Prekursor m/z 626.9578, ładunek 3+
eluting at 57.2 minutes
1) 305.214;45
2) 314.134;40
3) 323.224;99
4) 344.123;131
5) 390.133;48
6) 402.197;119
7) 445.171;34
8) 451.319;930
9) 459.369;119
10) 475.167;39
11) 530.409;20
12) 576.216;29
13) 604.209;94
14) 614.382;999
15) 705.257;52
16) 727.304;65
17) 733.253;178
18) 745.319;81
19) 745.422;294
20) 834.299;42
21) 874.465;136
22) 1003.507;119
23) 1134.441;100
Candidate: NSVTPDMMEEMYK[TMTpro]
Confidence: 99%
Modified residues: a TMTpro tag on K13
Molecular formula: C73[13C]7H128N16[15N]2O27S3
Theoretical neutral mass: 1877.8534 Da
Error: -1.0 ppm
Intensity explained: 86%
Cleavages seen: 7 of 12
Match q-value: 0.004
From protein: Large ribosomal subunit protein uL18 (RPL5, P46777)
Precursor neutral mass: 1877.852 Da
Peak assignments: 614.382 -> y2, 451.319 -> y1, 745.422 -> y3, 733.253 -> internal PDMMEE, 874.465 -> y4, 1003.507 -> y5, 402.197 -> b4, 1134.441 -> b10, 604.209 -> internal PDMME, 745.319 -> b7, 727.304 -> b7-18, 390.133 -> internal MEE, 305.214 -> intact tag, 314.134 -> internal TPD, 475.167 -> internal PDMM

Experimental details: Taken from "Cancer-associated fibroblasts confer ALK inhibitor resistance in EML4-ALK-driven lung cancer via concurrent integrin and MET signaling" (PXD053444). This one is from Homo sapiens. Peptides were produced with trypsin as the protease. Measured on Q Exactive.